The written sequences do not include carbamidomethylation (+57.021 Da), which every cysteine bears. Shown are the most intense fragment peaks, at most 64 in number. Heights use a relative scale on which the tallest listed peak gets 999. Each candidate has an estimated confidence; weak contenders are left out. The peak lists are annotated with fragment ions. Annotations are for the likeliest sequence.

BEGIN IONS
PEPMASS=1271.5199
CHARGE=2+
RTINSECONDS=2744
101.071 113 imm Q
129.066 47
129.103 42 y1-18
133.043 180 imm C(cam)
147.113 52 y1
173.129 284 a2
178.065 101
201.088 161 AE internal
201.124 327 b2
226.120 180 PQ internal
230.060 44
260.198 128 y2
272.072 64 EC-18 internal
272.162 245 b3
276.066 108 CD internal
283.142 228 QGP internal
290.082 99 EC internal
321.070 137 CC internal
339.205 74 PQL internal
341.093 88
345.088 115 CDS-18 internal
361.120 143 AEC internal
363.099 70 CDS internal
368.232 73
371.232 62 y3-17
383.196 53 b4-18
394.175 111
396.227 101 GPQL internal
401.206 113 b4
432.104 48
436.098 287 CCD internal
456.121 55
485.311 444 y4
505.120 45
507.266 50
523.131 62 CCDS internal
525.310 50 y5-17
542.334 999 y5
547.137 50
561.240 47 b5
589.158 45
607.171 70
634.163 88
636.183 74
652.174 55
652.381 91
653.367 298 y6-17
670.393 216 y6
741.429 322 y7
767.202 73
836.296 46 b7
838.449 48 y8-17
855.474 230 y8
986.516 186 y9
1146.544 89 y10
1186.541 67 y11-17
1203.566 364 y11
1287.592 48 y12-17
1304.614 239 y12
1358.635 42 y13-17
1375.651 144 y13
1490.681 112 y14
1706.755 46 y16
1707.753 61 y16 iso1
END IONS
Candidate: SLAECCDSEDATGCMNAQGPQLK, 0.99
PTMs: only the fixed ones | Elemental formula: C98H160N30O41S4 | Precursor mass error: +0.5 ppm | Backbone bonds with an ion: 18 of 22 | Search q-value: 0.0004 | From protein: Vitamin D-binding protein (GC, A0A6J2DNB7) | Protein positions: 385-407 | Species: Zalophus californianus

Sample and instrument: organism=Zalophus californianus. Cleaved with trypsin. MS used: Orbitrap Fusion Lumos.